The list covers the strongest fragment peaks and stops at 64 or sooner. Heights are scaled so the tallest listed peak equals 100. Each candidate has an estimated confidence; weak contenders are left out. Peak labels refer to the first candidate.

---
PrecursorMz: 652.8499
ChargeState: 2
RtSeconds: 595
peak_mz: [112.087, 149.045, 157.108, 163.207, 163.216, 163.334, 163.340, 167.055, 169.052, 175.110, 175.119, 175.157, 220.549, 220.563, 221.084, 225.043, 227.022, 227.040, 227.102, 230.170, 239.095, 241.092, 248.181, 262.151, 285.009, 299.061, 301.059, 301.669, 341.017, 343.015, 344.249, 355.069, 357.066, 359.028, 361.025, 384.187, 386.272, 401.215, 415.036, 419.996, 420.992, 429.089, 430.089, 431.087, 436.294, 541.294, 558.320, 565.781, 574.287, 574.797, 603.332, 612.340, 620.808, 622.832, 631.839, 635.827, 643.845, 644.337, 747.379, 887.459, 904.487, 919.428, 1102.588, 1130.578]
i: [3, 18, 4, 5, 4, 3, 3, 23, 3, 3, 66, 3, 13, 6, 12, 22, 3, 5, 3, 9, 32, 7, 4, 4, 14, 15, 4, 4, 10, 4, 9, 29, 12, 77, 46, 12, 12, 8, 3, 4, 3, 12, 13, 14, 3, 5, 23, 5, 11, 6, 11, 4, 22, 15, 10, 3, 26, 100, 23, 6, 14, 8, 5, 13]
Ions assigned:
112.087 → imm(R-NH3)
157.108 → y1-H2O
175.119 → y1
230.170 → intact tag
384.187 → y3-NH3
386.272 → b1
401.215 → y3
541.294 → b3-NH3
558.320 → b3
643.845 → precursor-H2O²⁺
644.337 → precursor-NH3²⁺
747.379 → y6
887.459 → b6-NH3
904.487 → b6
919.428 → y8
1102.588 → a8
1130.578 → b8
Peptide candidates: {"[TMT6plex]-RGDFAQPER": "good, 90%"}
Formula: C53[13C]4H90N17[15N]O17
Theoretical neutral mass: 1303.6836 Da
Error: +1.3 ppm
Organism: Oceanidesulfovibrio marinus
Observed mass: 1303.685 Da

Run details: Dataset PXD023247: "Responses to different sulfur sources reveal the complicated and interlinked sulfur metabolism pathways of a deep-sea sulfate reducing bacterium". The sample was obtained from Oceanidesulfovibrio marinus. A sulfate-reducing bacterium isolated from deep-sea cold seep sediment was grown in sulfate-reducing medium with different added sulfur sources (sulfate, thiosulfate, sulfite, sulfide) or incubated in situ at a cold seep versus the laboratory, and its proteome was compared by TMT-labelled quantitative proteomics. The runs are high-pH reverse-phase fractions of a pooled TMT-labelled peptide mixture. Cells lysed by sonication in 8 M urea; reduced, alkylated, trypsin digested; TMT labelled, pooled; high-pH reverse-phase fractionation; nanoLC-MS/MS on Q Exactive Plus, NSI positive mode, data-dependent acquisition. Proteins were digested with trypsin. MS instrument: Q Exactive Plus | fragmentation: HCD.